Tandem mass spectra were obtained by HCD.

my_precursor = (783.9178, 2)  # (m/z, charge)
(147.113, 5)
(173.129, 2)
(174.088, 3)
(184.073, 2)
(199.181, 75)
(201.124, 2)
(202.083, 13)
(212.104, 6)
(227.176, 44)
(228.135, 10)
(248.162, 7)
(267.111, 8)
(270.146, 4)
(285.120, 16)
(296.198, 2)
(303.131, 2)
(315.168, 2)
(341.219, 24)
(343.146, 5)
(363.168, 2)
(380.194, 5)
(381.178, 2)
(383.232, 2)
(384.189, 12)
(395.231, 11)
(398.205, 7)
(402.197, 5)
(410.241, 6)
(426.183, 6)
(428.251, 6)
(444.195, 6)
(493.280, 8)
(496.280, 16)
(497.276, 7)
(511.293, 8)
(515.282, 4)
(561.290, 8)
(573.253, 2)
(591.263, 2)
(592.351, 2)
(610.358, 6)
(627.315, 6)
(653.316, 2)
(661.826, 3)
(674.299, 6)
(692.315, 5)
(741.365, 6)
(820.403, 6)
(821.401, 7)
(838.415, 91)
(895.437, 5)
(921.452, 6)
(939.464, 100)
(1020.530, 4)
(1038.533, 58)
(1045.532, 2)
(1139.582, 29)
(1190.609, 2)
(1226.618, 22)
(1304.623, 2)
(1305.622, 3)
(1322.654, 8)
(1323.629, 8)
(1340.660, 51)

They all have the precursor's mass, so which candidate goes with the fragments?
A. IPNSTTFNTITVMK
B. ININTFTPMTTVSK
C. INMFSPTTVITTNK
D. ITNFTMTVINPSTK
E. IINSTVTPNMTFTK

Select E (IINSTVTPNMTFTK). Matched fragment ions of the b and y series: 2 for A, 4 for B, 2 for C, 2 for D and 15 for E.

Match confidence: 99%
Identified fragments:
mz,ion
147.113,y1
173.129,internal-TV-CO
174.088,internal-NS-CO
184.073,internal-NS-H2O
199.181,a2
201.124,internal-TV
202.083,internal-NS
212.104,internal-PN
227.176,b2
228.135,internal-IN
248.162,y2
285.120,internal-NST-H2O
303.131,internal-NST
315.168,internal-INS
341.219,b3
343.146,internal-PNM
395.231,y3
402.197,internal-NSTV
410.241,b4-H2O
428.251,b4
444.195,internal-TPNM
496.280,y4
511.293,b5-H2O
561.290,y10-H2O^2
591.263,internal-PNMTF
610.358,b6-H2O
627.315,y5
661.826,y12-H2O^2
741.365,y6
820.403,y7-H2O
838.415,y7
921.452,y8-H2O
939.464,y8
1020.530,y9-H2O
1038.533,y9
1139.582,y10
1226.618,y11
1322.654,y12-H2O
1323.629,y12-NH3
1340.660,y12